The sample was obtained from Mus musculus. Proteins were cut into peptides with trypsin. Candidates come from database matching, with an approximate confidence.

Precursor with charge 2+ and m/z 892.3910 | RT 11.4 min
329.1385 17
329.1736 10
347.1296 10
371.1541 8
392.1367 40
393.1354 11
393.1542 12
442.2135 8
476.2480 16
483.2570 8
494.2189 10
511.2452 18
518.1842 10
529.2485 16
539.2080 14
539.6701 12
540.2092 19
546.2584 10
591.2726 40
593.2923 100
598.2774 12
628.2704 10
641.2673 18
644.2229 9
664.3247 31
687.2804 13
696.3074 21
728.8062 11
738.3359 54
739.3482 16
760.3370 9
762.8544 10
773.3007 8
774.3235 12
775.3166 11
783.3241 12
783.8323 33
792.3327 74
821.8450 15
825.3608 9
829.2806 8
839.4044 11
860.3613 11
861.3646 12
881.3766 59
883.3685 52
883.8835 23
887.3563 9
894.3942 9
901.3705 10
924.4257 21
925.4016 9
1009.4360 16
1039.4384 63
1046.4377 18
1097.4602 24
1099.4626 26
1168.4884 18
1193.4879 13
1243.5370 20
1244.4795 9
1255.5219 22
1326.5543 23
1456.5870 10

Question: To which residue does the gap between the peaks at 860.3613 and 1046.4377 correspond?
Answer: Gap of 186.0764 observed, consistent with residue mass 186.0793 for tryptophan (W).

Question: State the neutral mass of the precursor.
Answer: That works out to 1782.767 Da: (m/z − 1.00728) × 2.

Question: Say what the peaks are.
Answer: y4 (476.2480); y5 (591.2726); y6 (738.3359); y7 (924.4257); y8 (1039.4384); y9 (1168.4884); y10 (1255.5219); y10++ (628.2704); y11 (1326.5543); y13++ (792.3327); b8 (860.3613); b9 (1046.4377); b10 (1193.4879); y13-H2O++ (783.3241); y13-NH3++ (783.8323); b5-H2O (511.2452); b6-H2O (598.2774); prec-NH3++ (883.8835); int(SEDW) (518.1842); b8 isotope (861.3646)

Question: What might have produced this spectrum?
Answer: TVQEASEDWFDATER
Reliability: very high
Could also be: none found

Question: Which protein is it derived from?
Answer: RNA-binding protein 44 (Rbm44, Q3V089), residues 739 to 753.